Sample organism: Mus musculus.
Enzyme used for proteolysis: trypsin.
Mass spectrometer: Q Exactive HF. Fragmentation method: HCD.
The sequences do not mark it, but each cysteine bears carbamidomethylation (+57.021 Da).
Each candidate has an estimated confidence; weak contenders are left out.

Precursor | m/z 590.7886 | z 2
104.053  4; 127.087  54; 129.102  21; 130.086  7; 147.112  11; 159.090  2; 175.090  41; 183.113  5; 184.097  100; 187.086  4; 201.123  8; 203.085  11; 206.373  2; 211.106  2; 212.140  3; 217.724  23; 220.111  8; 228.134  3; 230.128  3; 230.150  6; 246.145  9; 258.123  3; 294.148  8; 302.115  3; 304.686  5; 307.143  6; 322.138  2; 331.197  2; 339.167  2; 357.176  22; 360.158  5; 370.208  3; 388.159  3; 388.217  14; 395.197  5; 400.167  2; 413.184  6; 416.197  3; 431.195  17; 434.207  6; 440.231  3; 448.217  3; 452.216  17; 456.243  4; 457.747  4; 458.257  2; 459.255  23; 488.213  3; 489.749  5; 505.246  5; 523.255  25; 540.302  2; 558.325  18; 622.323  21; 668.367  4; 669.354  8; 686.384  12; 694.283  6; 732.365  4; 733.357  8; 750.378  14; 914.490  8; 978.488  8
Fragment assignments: 147.112 -> y1 +K, 294.148 -> y2 +M[Oxidation], 395.197 -> y3 +T, 452.216 -> y4 +G, 523.255 -> y5 +A, 622.323 -> y6 +V, 750.378 -> y7 +Q, 978.488 -> y8 +K[Succinyl], 489.749 -> y8^2, 203.085 -> b2 +AM, 431.195 -> b3 +K[Succinyl], 129.102 -> y1-H2O, 130.086 -> y1-NH3, 230.150 -> y2-CH4SO, 331.197 -> y3-CH4SO, 388.217 -> y4-CH4SO, 434.207 -> y4-H2O, 459.255 -> y5-CH4SO, 505.246 -> y5-H2O, 558.325 -> y6-CH4SO, 686.384 -> y7-CH4SO, 732.365 -> y7-H2O, 733.357 -> y7-NH3, 914.490 -> y8-CH4SO, 457.747 -> y8-CH4SO^2, 413.184 -> b3-H2O, 175.090 -> a2, 228.134 -> internal-VAG, 456.243 -> internal-K[Succinyl]QV, 488.213 -> internal-MK[Succinyl]Q, 104.053 -> immonium M
What it could be:
#1 AMK[Succinyl]QVAGTM[Oxidation]K [high]
Modifications: succinylation on K3 and oxidation on M9 | Precursor error: -0.1 ppm | Intensity explained: 52% | Cleavages seen: 8 of 9 | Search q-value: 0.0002 | Source protein: ATP synthase F(1) complex subunit alpha, mitochondrial (Atp5f1a, Q03265) | Observed mass: 1179.563 Da | Stretches of unproven order: A1-M2